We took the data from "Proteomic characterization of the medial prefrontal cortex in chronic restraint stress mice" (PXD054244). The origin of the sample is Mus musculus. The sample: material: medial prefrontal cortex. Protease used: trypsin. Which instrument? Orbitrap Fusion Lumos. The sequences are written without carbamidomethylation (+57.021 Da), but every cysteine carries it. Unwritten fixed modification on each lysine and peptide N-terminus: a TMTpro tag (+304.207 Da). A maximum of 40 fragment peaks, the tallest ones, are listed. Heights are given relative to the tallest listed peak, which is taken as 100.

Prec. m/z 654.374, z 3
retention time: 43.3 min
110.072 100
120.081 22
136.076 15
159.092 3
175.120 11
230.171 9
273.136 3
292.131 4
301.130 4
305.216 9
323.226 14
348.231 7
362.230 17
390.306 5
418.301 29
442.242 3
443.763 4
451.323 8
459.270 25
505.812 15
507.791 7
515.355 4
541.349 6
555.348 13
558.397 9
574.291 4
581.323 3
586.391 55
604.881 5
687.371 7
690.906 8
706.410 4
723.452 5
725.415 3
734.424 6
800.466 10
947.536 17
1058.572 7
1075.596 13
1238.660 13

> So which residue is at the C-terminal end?
R = arginine.

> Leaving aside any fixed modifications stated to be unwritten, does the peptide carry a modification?
No modification to report.

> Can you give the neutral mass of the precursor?
Neutral mass = 3 × (m/z − 1.00728) = 1960.100 Da.

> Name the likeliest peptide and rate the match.
* LPAHYQFLLDQGVR: near certain

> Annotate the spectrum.
110.072 [imm H]; 586.391 [b3]; 418.301 [b1]; 459.270 [y4]; 120.081 [imm F]; 362.230 [b4++]; 947.536 [y8]; 136.076 [imm Y]; 1075.596 [y9]; 1238.660 [y10]; 175.120 [y1]; 800.466 [y7]; 305.216 [whole tag]; 558.397 [a3]; 1058.572 [y9-NH3]; 507.791 [b6++]; 390.306 [a1]; 723.452 [b4]; 301.130 [HY internal]; 443.763 [b5++]; 515.355 [b2]; 292.131 [YQ internal]; 442.242 [y4-NH3]; 581.323 [b7++]; 273.136 [HY-CO internal]